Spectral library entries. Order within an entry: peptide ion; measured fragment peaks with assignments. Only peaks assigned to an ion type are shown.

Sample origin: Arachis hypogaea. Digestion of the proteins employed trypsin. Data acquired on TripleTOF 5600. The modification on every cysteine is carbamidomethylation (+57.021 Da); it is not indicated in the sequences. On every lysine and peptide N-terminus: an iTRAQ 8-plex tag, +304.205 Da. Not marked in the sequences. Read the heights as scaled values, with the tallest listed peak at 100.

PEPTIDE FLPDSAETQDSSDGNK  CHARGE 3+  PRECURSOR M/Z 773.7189
424.279 14 a1
451.313 42 y1
452.283 100 b1
537.374 19 a2
565.354 72 y2
565.375 50 b2
622.375 30 y3
777.450 6 b4
824.448 19 y5
846.446 6 b5-H2O
864.462 8 b5
911.467 18 y6
935.501 24 b6
1009.475 8 y7-NH3
1026.508 14 y7
1064.558 21 b7
1147.597 6 b8-H2O
1165.590 11 b8
Match confidence: 99%

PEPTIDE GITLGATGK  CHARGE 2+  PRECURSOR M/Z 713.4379
362.231 10 b1
447.315 5 a2
451.312 6 y1
475.314 9 b2
508.348 4 y2
548.368 2 a3
576.369 5 b3
609.387 3 y3
661.450 2 a4
680.423 2 y4
689.448 6 b4
737.445 8 y5
746.473 4 b5
850.539 4 y6
918.549 2 b7
951.582 3 y7
975.569 2 b8
1064.680 3 y8
1425.887 100 precursor
Match confidence: 99%

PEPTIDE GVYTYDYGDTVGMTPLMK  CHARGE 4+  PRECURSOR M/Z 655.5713
362.237 75 b1
373.172 19 int GDTV
451.325 78 y1
461.305 84 b2
582.365 63 y2
596.377 15 a3
624.366 100 b3
695.429 27 y3
707.404 37 b4-H2O
725.401 45 b4
792.498 39 y4
893.535 21 y5
1003.495 53 b6
Match confidence: 99%

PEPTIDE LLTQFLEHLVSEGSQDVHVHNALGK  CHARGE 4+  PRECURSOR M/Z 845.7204
418.296 98 b1
451.319 100 y1
508.335 57 y2
590.338 28 y8^2+
614.417 53 b3-H2O
700.416 37 b9^2+
760.476 63 b4
806.510 39 y5
907.561 64 b5
943.558 39 y6
1020.625 29 b6
1101.070 28 b17^2+
1149.692 33 b7
1286.746 69 b8
1498.882 42 b10
1981.012 45 y16
Match confidence: 99%

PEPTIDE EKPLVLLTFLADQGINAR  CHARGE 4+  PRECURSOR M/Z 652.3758
229.131 7 y2-NH3
246.161 7 y2
285.156 6 int GIN
305.208 9 whole tag
310.213 9 int PLV
343.172 14 y3-NH3
360.194 9 y3
434.251 22 b1
473.288 8 y4
530.308 34 y5
641.330 17 y6-NH3
644.923 36 b6^2+
658.355 43 y6
773.383 24 y7
838.561 7 a2
844.427 57 y8
866.548 47 b2
957.509 10 y9
963.605 14 b3
1048.693 23 a4
1076.680 65 b4
1175.754 100 b5
1401.909 20 b7
1484.964 44 b8-H2O
1502.967 9 b8
Match confidence: 99%